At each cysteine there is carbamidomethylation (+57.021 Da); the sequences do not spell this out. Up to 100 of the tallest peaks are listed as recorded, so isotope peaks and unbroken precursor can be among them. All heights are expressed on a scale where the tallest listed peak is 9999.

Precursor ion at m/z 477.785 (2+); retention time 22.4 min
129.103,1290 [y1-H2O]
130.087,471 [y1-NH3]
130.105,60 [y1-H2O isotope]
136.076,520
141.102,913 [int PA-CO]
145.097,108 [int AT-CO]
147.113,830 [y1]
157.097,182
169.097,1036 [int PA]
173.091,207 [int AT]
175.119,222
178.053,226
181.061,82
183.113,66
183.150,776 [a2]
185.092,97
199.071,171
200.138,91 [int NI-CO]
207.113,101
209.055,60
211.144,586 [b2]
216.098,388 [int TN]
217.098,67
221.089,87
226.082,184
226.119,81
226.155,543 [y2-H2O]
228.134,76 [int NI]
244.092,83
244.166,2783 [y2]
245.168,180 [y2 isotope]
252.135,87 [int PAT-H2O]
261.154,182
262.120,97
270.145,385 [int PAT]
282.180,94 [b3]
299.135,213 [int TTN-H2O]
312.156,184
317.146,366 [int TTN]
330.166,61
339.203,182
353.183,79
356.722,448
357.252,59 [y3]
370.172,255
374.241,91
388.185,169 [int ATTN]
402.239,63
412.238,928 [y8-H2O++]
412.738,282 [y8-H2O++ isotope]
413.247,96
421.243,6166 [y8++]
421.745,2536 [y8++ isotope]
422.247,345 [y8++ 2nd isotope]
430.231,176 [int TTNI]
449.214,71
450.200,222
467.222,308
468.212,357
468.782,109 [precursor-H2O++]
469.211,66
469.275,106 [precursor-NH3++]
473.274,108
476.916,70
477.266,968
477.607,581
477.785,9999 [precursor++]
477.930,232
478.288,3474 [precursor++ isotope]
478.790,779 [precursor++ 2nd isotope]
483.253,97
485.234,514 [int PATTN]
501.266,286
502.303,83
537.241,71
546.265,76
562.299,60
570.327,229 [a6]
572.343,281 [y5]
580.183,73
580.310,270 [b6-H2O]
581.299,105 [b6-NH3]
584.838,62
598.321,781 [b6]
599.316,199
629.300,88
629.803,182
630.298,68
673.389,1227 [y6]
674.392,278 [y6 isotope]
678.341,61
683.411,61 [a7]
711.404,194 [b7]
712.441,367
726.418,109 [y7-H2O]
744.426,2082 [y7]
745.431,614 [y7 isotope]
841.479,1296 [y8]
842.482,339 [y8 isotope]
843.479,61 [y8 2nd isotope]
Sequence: IPATTNIPK
Certainty: 99%
Matched intensity: 84%; Backbone bonds with an ion: 7 of 8; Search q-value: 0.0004; Precursor neutral mass: 953.555 Da; Residues whose order the peaks leave open: T5-N6

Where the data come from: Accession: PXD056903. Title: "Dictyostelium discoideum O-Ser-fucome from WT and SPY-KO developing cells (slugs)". Sampled organism(s): Dictyostelium discoideum. Experimental condition: strain: AX3; genotype: wild type; treatment: immunoprecipitation with anti-O-Ser-fucose antibody; extract: anti-FOS immunoprecipitate. Digested with trypsin. Fragmentation by HCD; spectra measured on Q Exactive Plus.